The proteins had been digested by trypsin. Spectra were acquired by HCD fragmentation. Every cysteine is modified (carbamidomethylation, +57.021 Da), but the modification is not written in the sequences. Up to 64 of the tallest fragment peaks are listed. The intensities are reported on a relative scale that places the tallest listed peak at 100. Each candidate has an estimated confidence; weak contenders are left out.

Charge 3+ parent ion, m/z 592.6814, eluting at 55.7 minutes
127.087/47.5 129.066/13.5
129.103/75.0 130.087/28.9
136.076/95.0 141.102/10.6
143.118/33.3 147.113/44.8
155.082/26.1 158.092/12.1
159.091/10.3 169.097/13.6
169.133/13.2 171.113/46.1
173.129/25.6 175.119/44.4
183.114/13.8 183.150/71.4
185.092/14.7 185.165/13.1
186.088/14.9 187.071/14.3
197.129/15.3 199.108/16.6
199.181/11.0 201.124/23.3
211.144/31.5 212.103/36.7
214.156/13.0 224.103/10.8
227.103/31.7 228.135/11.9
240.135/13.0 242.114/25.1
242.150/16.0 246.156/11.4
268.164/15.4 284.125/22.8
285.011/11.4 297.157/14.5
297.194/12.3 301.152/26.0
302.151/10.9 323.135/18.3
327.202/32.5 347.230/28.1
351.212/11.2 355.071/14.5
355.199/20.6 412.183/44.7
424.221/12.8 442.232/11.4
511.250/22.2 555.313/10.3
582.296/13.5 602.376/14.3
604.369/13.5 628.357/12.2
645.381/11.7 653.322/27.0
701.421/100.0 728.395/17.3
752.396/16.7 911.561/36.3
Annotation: 701.421 (y7); 129.103 (y1-H2O); 171.113 (b2); 147.113 (y1); 412.183 (internal-PEGQ); 911.561 (y9); 143.118 (a2); 130.087 (y1-NH3); 347.230 (y3); 653.322 (b7); 242.114 (internal-PSG); 284.125 (internal-PEG); 511.250 (internal-PEGQV); 355.199 (internal-IPSG); 752.396 (b8); 242.150 (b3); 604.369 (y6); 214.156 (a3); 240.135 (internal-AAP); 442.232 (internal-PSGIS); 351.212 (y7++); 224.103 (internal-PSG-H2O); 555.313 (internal-PSGISL)
Best match: VAAPEGQVLPIPSGISLK
Confidence in the match: 99%
Lower-ranked matches: n/a
Elemental formula: C81H138N20O24
Calculated monoisotopic mass: 1775.0193 Da
Precursor mass error: +1.7 ppm
Intensity explained: 43%
Backbone bonds with an ion: 9 of 17
Neutral mass: 1775.022 Da